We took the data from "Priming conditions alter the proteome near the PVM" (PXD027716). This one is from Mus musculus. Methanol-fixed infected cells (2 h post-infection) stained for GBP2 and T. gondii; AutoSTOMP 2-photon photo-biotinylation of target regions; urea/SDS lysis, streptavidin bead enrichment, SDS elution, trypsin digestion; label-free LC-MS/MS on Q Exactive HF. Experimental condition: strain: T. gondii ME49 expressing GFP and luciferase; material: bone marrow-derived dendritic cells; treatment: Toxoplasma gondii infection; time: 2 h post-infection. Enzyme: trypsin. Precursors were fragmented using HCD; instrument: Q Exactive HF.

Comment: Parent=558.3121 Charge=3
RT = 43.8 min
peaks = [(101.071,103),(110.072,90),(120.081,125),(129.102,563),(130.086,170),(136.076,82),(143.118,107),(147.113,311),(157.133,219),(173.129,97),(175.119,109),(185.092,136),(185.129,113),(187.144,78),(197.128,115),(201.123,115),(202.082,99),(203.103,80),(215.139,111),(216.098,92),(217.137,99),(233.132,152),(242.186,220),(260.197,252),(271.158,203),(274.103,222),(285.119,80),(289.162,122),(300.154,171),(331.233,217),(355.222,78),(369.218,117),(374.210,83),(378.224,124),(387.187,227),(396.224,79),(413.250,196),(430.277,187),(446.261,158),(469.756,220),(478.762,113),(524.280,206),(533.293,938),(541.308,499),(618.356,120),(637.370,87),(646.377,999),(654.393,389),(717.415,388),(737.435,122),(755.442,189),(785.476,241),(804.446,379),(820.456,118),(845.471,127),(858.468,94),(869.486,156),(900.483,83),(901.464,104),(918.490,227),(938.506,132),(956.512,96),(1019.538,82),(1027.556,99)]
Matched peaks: 147.11 y1, 260.20 y2, 331.23 y3, 446.26 y4, 533.29 y5, 646.38 y6, 717.42 y7, 804.45 y8, 918.49 y9, 1019.54 y10, 413.25 b4, 541.31 b5, 271.16 b5++, 654.39 b6, 755.44 b7, 378.22 b7++, 869.49 b8, 956.51 b9, 478.76 b9++, 1027.56 b10, 129.10 y1-H2O, 130.09 y1-NH3, 242.19 y2-H2O, 900.48 y9-H2O, 901.46 y9-NH3, 396.22 b4-NH3, 524.28 b5-NH3, 637.37 b6-NH3, 737.44 b7-H2O, 369.22 b7-H2O++, 938.51 b9-H2O, 469.76 b9-H2O++, 157.13 int(AI-CO), 173.13 int(IS-CO), 185.13 int(AI), 187.14 int(LT-CO), 197.13 int(LT-H2O), 201.12 int(IS), 202.08 int(NS), 215.14 int(LT), 216.10 int(TN), 274.10 int(SDA), 300.15 int(DAL), 387.19 int(AISD), 101.07 imm(Q)
Best candidate: KGNIQLTNSAISDALK
Assignment confidence: secure, 99%
PTMs: none | Formula: C71H125N21O25 | Theoretical neutral mass: 1671.9155 Da | Explained intensity: 82% | Order not shown by the fragments: K1-I4